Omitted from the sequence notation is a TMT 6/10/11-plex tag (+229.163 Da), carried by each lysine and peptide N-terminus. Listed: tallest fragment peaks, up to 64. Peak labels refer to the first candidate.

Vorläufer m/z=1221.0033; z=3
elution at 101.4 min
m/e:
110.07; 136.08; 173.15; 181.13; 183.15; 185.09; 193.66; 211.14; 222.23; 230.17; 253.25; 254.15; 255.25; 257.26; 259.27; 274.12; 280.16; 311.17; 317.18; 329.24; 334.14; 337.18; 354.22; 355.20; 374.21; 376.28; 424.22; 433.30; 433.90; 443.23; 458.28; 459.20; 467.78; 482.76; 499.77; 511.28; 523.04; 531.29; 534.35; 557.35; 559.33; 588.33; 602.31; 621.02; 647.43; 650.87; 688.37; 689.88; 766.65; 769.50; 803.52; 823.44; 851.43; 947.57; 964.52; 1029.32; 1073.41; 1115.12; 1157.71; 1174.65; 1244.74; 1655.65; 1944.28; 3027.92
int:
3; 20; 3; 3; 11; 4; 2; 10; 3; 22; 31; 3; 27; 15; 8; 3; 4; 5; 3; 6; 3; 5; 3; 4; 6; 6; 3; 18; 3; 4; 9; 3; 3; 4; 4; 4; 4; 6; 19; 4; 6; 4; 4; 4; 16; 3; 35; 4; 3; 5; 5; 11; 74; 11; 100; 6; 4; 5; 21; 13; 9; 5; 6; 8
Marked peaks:
376.28 y1
433.30 y2
534.35 y3
647.43 y4
803.52 y6
947.57 y8
1157.71 y10
1244.74 y11
329.24 b1
458.28 b2
559.33 b3
688.37 b4
851.43 b5
964.52 b6
1174.65 b8
823.44 a5
183.15 internal LP-CO
185.09 internal SP
211.14 internal LP
274.12 internal WS
355.20 internal SPLG
374.21 internal YLP
511.28 internal PLGSGV
136.08 Imm-Y
230.17 intact tag
Leading candidate: VETEYLPLYSTYGLGLTTWSPLGSGVLTGK (99%)
Precursor error: +3.7 ppm
Matched intensity: 67%
Cleavages seen: 15 of 29
Source protein: Probable voltage-gated potassium channel subunit beta (KIW84_061311, A0A9D4W4P0)
Protein's organism: Pisum sativum
Precursor neutral mass: 3659.988 Da

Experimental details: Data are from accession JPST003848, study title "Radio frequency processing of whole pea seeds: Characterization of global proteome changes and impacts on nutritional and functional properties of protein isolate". Taxon: Lathyrus oleraceus subsp. oleraceus. Yellow pea seeds were treated with radio frequency processing and the protein isolate was analysed by TMT-labelled global proteomics. Runs are fractions of two TMT plexes; the mixed conditions are labelled within each run. Recorded for this sample: material: seed protein isolate. Cleavage enzyme: trypsin. Source instrument: Q Exactive.